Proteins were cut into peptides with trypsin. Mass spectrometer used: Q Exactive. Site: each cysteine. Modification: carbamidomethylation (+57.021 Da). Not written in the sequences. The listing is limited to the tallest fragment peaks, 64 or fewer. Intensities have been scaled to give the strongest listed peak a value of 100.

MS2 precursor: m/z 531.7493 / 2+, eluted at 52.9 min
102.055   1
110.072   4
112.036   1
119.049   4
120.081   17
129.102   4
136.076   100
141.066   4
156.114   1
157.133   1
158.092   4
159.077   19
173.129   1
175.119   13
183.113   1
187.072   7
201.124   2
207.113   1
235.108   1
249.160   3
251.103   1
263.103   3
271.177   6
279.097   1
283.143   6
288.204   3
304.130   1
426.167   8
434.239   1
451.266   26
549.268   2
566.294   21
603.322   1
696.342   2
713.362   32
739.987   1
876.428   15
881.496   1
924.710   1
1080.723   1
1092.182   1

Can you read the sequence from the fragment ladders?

Neutral precursor mass: 1061.484 Da, from m/z 531.7493 at charge 2+.

Beginning at water plus a proton (19.018), read the y ions from the C-terminus:
y1 175.119: +156.101 = R
y2 288.204: +113.085 = L/I
y3 451.266: +163.062 = Y
y4 566.294: +115.028 = D
y5 713.362: +147.068 = F
y6 876.428: +163.066 = Y
Step from the final y ion to the whole peptide (MH+): 186.06 = a gap (could be W, or A + D, or E + G, in either order)

Sequence with mass gaps: <186.06>YFDYLR. Any L could be I.

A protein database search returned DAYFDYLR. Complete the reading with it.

DA weighs 186.064, for the gap of 186.06.
Peptide mass: 1061.482 Da (calculated).

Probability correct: 99%
Ion assignments: immonium Y (136.076), y5 (713.362), y3 (451.266), y4 (566.294), a2 (159.077), immonium F (120.081), y6 (876.428), y1 (175.119), internal YFD (426.167), b2 (187.072), y2-17 (271.177), y1-17 (158.092), internal FD (263.103), y2 (288.204), y4-17 (549.268), y5-17 (696.342), internal DY-28 (251.103), internal AY (235.108), y3-17 (434.239), internal DY (279.097), internal AY-28 (207.113)